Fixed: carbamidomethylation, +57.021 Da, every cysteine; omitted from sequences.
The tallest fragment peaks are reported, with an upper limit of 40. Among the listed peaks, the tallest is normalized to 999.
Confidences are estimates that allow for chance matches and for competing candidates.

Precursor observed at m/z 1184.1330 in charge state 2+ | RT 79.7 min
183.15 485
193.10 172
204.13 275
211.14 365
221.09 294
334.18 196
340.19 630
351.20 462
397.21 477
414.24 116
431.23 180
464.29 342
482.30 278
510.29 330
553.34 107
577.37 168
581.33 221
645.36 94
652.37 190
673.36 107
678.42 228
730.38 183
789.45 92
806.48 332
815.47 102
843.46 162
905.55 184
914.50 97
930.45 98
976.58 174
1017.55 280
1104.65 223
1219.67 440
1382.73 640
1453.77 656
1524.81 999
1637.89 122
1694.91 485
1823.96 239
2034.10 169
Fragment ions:
y2	204.13
y3	351.20
y4	464.29
y5	577.37
y6	678.42
y7	806.48
y8	905.55
y9	976.58
y10	1104.65
y11	1219.67
y12	1382.73
y13	1453.77
y14	1524.81
y15	1637.89
y16	1694.91
y17	1823.96
y19	2034.10
y19(2+)	1017.55
b2	221.09
b3	334.18
b4	431.23
b6	673.36
b7	730.38
b8	843.46
b9	914.50
y7-NH3	789.45
a2	193.10
a6	645.36
a8	815.47
internal LP-CO	183.15
internal LP	211.14
internal PIE	340.19
internal PIEG	397.21
internal PIEGI	510.29
internal PIEGIA	581.33
Peptide call: GYLPIEGIAAYDQAVQTLLFGK
Match confidence: 99%
Other possibilities: none in contention
PTMs: none | Elemental formula: C111H171N25O32 | Calculated mass: 2366.2522 Da | Precursor error: -0.3 ppm | Intensity explained: 93% | Protein: Aminotransferase (tyrB1, Q0KCH9) | Location: 66-87 | Protein's organism: Cupriavidus necator | Residues the ladder does not order: G1-Y2, G21-K22

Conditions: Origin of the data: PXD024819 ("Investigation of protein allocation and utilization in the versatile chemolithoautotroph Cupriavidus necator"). This one is from Cupriavidus necator H16. Experimental condition: strain: H16 (DSM 428); genome: GCA_000009285.2; material: whole cells; setting: chemostat steady state; medium: minimal medium, ammonium limitation (fructose carbon source); dilution rate: 0.25 per hour. Protease: trypsin. Fragmentation: HCD; instrument: Q Exactive HF.